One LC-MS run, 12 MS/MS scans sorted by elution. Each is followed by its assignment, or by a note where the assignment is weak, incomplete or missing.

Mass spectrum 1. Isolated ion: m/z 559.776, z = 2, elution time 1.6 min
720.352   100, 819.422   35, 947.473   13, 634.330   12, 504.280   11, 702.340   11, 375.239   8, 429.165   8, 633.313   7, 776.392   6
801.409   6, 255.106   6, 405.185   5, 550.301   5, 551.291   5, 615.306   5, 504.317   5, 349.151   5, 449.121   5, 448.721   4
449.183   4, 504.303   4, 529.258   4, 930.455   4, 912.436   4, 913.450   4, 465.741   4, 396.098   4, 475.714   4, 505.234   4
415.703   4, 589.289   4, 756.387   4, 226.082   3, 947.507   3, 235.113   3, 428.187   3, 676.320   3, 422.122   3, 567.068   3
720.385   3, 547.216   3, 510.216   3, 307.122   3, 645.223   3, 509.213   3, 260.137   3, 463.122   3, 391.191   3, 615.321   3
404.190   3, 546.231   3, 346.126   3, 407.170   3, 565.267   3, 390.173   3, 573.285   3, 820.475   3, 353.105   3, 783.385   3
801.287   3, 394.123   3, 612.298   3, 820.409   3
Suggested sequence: GNQVSEETVR
Assignment confidence: 99%
PTMs: none
Fragment assignments: internal-SEE (346.126) | y3 (375.239) | y4 (504.280) | y5-H2O (615.306) | y5 (633.313) | y6-H2O (702.340) | y6 (720.352) | y7-H2O (801.409) | y7 (819.422) | y8-NH3 (930.455) | y8 (947.473)

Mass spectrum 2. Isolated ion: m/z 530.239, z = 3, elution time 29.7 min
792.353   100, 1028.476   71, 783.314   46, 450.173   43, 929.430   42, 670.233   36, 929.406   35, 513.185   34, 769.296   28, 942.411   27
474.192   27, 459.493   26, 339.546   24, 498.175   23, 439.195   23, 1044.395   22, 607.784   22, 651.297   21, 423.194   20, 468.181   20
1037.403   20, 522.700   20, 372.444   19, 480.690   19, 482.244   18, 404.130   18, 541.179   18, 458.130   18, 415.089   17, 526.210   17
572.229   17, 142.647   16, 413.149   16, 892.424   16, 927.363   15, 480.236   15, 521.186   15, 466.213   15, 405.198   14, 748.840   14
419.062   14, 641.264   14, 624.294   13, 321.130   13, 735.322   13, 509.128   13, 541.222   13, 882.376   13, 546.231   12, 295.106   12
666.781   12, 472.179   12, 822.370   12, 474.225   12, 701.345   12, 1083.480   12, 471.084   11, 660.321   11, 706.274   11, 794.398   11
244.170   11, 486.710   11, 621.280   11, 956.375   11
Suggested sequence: GETSWVHGGC[+57.0215]EEIK
Assignment confidence: 90%
PTMs: carbamidomethylation on C10
Fragment assignments: y10++ (607.784) | y11++ (651.297) | y6 (735.322) | y7 (792.353) | y8 (929.406) | y9 (1028.476)

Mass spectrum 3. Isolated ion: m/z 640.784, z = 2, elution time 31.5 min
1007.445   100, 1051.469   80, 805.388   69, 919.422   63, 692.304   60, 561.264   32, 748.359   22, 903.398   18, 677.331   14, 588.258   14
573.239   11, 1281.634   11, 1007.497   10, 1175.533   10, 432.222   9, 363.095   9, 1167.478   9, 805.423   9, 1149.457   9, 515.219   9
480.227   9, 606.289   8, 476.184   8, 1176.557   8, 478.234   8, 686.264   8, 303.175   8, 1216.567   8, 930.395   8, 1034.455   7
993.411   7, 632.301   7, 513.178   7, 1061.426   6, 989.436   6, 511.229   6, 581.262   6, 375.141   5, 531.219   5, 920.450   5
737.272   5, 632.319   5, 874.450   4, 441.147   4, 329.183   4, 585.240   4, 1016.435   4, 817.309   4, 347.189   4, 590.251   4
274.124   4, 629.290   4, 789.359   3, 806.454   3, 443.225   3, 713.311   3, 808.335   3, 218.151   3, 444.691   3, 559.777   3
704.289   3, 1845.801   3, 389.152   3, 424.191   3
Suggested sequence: LC[+57.0215]SDIMEEQR
Assignment confidence: 99%
PTMs: carbamidomethylation on C2
Fragment assignments: b2 (274.124) | y2 (303.175) | internal-C[+57.0215]SD (363.095) | y3 (432.222) | b4 (476.184) | y4 (561.264) | y5 (692.304) | y6 (805.388) | y7-NH3 (903.398) | y8-H2O (989.436) | y8 (1007.445) | y9-H2O (1149.457) | y9 (1167.478)

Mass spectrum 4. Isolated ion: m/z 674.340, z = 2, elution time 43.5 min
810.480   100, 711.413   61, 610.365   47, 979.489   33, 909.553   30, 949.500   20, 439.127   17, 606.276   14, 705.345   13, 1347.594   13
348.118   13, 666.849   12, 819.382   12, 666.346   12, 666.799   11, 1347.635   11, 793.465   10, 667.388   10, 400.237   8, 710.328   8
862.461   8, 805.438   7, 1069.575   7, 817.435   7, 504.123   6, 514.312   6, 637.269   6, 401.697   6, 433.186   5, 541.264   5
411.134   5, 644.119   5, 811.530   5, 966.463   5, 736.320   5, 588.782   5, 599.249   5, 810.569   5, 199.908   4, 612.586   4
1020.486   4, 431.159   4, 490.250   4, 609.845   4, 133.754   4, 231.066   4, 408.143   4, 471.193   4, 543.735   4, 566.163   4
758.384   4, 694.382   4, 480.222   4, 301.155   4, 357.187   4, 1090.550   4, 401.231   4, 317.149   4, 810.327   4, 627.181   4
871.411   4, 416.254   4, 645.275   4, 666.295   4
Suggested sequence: YDC[+57.0215]VVTPVPAAR
Assignment confidence: 90%
PTMs: carbamidomethylation on C3
Fragment assignments: a3 (411.134) | b3 (439.127) | y6 (610.365) | b5 (637.269) | y7-NH3 (694.382) | y7 (711.413) | y8 (810.480) | y9 (909.553) | y10 (1069.575)

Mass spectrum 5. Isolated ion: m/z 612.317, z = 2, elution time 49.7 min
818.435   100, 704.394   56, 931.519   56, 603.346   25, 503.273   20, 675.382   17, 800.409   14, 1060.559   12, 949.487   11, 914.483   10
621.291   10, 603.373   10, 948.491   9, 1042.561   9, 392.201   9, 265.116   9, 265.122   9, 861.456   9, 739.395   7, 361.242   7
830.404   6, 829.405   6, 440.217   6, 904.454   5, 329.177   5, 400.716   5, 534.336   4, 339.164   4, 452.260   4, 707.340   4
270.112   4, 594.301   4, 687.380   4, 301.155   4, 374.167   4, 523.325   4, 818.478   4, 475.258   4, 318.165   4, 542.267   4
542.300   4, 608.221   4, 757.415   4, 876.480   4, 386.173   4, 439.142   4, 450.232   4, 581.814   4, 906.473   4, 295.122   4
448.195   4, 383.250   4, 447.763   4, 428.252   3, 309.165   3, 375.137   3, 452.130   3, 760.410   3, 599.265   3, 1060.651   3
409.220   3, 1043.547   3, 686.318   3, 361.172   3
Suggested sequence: YEINTVLSER
Assignment confidence: 50%
Lower-ranked matches: YELNTVLSER, probability 50%
Mass alone cannot separate the I and L versions.
Fragment assignments for the leading candidate: a2 (265.116) | y3-NH3 (374.167) | y7-H2O++ (400.716) | internal-INTV (428.252) | y5 (603.346) | b5 (621.291) | y6 (704.394) | y7 (818.435) | y8 (931.519) | y9-H2O (1042.561) | y9 (1060.559)

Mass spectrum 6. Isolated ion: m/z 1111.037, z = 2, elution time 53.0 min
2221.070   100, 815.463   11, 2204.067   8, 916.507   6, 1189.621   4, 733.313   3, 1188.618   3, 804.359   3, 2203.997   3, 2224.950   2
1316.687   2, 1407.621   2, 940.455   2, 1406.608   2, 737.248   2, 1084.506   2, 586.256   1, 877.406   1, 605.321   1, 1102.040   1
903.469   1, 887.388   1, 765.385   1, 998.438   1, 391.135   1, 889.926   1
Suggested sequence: VGSVTC[+57.0215]EATQGSQTPLSETLR
Assignment confidence: 90%
PTMs: carbamidomethylation on C6
Fragment assignments: b6-H2O (586.256) | y5 (605.321) | b7 (733.313) | b8 (804.359) | y7 (815.463) | b9-H2O (887.388) | y8 (916.507) | parent-H2O++ (1102.040) | y11 (1188.618) | y11 M+1 (1189.621) | y12 (1316.687) | b14 (1406.608) | b14 M+1 (1407.621) | parent (2221.070)

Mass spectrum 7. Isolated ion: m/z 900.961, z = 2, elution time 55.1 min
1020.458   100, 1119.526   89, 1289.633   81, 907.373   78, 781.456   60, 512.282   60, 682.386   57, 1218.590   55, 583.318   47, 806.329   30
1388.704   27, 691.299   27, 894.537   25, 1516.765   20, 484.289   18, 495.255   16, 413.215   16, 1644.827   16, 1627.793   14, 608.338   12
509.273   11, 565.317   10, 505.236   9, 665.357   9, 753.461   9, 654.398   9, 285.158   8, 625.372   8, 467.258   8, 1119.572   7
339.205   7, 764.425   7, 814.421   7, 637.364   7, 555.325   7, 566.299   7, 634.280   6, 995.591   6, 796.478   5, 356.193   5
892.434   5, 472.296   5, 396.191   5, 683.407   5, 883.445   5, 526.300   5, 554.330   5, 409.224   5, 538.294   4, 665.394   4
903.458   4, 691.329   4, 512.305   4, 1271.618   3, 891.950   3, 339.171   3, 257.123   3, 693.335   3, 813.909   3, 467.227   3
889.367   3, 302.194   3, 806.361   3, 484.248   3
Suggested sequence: GVQQVAVVITDGESQDR
Assignment confidence: 99%
PTMs: none
Fragment assignments: internal-QQ (257.123) | b3 (285.158) | internal-VQQ (356.193) | b4-NH3 (396.191) | b4 (413.215) | a5 (484.289) | b5-NH3 (495.255) | y4 (505.236) | b5 (512.282) | a6 (555.325) | b6-H2O (565.317) | b6-NH3 (566.299) | b6 (583.318) | y5 (634.280) | b7-NH3 (665.357) | b7 (682.386) | y6 (691.299) | a8 (753.461) | b8-NH3 (764.425) | b8 (781.456) | y7 (806.329) | y15-H2O++ (813.909) | y8-H2O (889.367) | parent-H2O++ (891.950) | parent-NH3++ (892.434) | b9 (894.537) | y8 (907.373) | b10 (995.591) | y9 (1020.458) | y10 (1119.526) | y11 (1218.590) | y12-H2O (1271.618) | y12 (1289.633) | y13 (1388.704) | y14 (1516.765) | y15-NH3 (1627.793) | y15 (1644.827)

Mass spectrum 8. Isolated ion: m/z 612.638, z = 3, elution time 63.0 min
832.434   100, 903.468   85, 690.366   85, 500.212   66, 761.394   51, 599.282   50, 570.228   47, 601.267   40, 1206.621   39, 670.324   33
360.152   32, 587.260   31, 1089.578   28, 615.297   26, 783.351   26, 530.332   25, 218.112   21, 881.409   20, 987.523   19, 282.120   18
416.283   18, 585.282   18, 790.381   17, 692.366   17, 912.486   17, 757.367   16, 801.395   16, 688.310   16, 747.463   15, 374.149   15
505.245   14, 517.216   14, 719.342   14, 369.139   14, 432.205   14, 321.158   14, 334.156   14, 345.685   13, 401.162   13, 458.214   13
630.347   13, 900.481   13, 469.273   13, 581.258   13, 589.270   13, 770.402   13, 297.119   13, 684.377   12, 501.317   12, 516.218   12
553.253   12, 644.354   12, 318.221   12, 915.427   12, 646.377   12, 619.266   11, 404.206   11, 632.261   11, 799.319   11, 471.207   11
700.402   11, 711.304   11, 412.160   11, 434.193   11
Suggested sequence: NTTPDFASVAAAC[+57.0215]NVAVK
Assignment confidence: 90%
PTMs: carbamidomethylation on C13
Fragment assignments: y6++ (345.685) | internal-C[+57.0215]NV (374.149) | y4 (416.283) | y5 (530.332) | y6 (690.366) | y7 (761.394) | y8 (832.434) | y9 (903.468) | b9-H2O (915.427) | y11 (1089.578)

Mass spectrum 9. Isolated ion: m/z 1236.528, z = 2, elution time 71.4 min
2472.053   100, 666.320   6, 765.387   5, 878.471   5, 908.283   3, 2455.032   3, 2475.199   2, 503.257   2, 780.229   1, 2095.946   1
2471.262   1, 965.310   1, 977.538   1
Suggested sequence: TC[+57.0215]DGC[+57.0215]GEQGMNGDLVIVYDVNR
Assignment confidence: 90%
PTMs: carbamidomethylation on C2 and carbamidomethylation on C5
Fragment assignments: y4 (503.257) | y5 (666.320) | y6 (765.387) | b7 (780.229) | y7 (878.471) | b8 (908.283) | b9 (965.310) | y8 (977.538) | y19 (2095.946) | parent (2472.053)

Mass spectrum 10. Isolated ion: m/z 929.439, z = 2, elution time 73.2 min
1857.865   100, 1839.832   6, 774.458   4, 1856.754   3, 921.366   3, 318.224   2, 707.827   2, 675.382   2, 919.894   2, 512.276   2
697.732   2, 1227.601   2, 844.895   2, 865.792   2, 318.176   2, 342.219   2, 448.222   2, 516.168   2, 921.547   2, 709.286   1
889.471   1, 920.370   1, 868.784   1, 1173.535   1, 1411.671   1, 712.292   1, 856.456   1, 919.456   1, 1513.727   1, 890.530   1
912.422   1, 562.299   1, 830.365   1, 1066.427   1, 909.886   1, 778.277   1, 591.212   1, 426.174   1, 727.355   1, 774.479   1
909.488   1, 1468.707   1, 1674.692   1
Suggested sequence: RYELLVDMEDFEGNK
Assignment confidence: 90%
PTMs: none
Fragment assignments: y3 (318.176) | b4 (562.299) | b5 (675.382) | b6 (774.458) | b7 (889.471) | y9-H2O (1066.427) | b11 (1411.671) | parent (1857.865)

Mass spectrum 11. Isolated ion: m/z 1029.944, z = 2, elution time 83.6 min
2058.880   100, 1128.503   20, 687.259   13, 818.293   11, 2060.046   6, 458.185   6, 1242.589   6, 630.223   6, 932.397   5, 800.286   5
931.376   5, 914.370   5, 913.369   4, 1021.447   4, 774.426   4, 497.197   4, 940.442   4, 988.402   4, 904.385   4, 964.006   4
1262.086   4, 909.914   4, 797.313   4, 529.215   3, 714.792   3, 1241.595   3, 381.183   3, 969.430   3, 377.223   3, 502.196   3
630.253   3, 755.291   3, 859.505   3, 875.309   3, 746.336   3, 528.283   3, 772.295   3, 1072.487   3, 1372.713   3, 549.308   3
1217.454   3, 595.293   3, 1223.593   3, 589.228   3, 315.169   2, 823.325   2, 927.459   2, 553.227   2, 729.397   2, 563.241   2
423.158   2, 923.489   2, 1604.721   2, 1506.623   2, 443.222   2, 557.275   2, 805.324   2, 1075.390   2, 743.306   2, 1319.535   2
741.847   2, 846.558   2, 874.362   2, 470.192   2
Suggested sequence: AGDVDGDGMIGMDEFATMVK
Assignment confidence: 90%
PTMs: none
Fragment assignments: y3 (377.223) | b5 (458.185) | b6-H2O (497.197) | y5 (549.308) | b8 (687.259) | b9-H2O (800.286) | b9 (818.293) | b10-H2O (913.369) | b10-H2O M+1 (914.370) | b10 (931.376) | y8 (940.442) | b11 (988.402) | parent-NH3++ (1021.447) | y10 (1128.503) | y11-H2O (1223.593) | y11 (1241.595) | parent (2058.880)

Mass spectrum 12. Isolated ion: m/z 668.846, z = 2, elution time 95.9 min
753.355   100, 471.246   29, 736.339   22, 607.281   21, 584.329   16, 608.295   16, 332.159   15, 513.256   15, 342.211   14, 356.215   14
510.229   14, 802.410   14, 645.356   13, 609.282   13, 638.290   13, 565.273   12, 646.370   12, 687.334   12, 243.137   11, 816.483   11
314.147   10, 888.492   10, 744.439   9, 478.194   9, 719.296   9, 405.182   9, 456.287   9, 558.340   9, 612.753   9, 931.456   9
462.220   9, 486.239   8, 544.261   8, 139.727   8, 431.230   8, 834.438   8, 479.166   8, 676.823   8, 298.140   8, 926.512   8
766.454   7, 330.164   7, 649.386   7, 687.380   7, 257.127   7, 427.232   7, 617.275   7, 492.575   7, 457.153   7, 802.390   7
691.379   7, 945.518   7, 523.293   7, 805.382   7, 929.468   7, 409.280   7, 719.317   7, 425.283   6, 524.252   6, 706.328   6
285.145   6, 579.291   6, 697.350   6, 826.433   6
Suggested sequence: LEIDLPFSFQQ
Assignment confidence: 90%
PTMs: none
Fragment assignments: b2 (243.137) | internal-PFS (332.159) | b3 (356.215) | y3-NH3 (405.182) | b4 (471.246) | b5 (584.329) | y5-H2O (638.290) | y6-NH3 (736.339) | y6 (753.355)

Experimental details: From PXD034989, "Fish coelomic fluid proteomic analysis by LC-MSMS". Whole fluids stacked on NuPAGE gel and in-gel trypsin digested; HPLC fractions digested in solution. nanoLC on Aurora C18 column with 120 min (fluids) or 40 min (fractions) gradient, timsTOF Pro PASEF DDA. The digest was prepared with trypsin. Tandem mass spectra were obtained on timsTOF Pro.